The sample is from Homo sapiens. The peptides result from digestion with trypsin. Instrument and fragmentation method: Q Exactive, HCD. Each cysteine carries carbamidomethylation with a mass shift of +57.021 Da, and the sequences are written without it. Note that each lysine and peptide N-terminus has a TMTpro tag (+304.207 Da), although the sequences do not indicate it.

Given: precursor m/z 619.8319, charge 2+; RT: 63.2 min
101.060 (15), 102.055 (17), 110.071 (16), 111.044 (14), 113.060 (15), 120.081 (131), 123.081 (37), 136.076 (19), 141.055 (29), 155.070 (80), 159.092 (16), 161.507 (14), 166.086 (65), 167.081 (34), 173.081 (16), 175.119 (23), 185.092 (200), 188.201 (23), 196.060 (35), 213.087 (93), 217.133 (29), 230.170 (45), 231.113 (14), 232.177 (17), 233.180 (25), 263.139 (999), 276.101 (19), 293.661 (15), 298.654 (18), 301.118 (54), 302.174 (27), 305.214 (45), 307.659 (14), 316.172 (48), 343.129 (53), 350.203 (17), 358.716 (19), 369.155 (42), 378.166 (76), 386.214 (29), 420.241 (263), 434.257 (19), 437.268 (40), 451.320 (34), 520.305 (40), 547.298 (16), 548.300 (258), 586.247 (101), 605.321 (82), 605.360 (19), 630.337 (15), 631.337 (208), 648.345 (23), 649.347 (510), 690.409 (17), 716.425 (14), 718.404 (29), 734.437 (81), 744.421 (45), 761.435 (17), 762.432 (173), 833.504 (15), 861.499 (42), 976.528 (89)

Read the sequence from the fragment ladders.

At charge 2+, a precursor m/z of 619.8319 gives a neutral mass of 1237.649 Da.

The y series is read from the C-terminus and starts from water plus a proton (19.018):
y1 166.086: +147.068 = F
y2 263.139: +97.053 = P
y3 378.166: +115.027 = D
Remaining mass between the last y ion and MH+: 860.49 = a gap of unknown composition

b-ion series, N-terminus onward, starting at 1.007 (a proton):
b1 420.241: +419.234 = D with the terminal +304.21
b2 548.300: +128.059 = Q
b3 649.347: +101.047 = T
b4 762.432: +113.085 = L/I
b5 861.499: +99.067 = V
b6 976.528: +115.029 = D
(MH+ - H2O) less the final b ion: 244.12 = possibly F + P, or L/I + M

Match: DQTIVDPF, calculated mass 1237.652 Da. The mass differences alone cannot distinguish L from I.

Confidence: secure
Assigned peaks: F immonium = 120.081, y1 = 166.086, int. DP-CO = 185.092, int. DP = 213.087, y2 = 263.139, whole tag = 305.214, y3 = 378.166, b1 = 420.241, a2 = 520.305, b2 = 548.300, b3-H2O = 631.337, b3 = 649.347, a4 = 734.437, b4-H2O = 744.421, b4 = 762.432, a5 = 833.504, b5 = 861.499, b6 = 976.528